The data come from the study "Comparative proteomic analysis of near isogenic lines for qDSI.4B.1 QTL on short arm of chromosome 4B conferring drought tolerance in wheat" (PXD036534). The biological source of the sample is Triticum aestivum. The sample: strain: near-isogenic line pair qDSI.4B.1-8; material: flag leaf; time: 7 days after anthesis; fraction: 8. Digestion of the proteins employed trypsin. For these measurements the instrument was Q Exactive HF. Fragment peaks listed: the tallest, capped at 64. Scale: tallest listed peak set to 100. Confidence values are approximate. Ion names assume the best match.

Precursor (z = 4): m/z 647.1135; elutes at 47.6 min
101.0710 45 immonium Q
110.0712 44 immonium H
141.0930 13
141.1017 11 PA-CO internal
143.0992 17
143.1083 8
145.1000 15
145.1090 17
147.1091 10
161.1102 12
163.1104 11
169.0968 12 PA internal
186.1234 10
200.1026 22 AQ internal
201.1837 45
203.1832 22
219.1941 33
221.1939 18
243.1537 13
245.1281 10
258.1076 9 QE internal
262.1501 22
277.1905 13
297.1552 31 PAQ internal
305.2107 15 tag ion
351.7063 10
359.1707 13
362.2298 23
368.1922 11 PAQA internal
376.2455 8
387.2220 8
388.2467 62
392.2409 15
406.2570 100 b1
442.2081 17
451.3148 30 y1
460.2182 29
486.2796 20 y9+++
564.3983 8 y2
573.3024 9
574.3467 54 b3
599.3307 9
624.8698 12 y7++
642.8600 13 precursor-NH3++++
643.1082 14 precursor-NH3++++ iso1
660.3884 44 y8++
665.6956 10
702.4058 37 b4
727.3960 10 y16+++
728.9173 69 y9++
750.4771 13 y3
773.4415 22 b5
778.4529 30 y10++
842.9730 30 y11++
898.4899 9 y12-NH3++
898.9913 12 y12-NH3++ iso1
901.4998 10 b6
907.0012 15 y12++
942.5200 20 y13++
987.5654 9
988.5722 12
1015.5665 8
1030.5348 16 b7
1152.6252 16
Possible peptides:
* [iTRAQ8plex]-TPAQAQEVHANLRDWLK[iTRAQ8plex] - 99%
Mods: an iTRAQ 8-plex tag on the N-terminus and an iTRAQ 8-plex tag on K17
Formula: C101[13C]14H185N33[15N]2O32
Precursor mass error: -3.3 ppm
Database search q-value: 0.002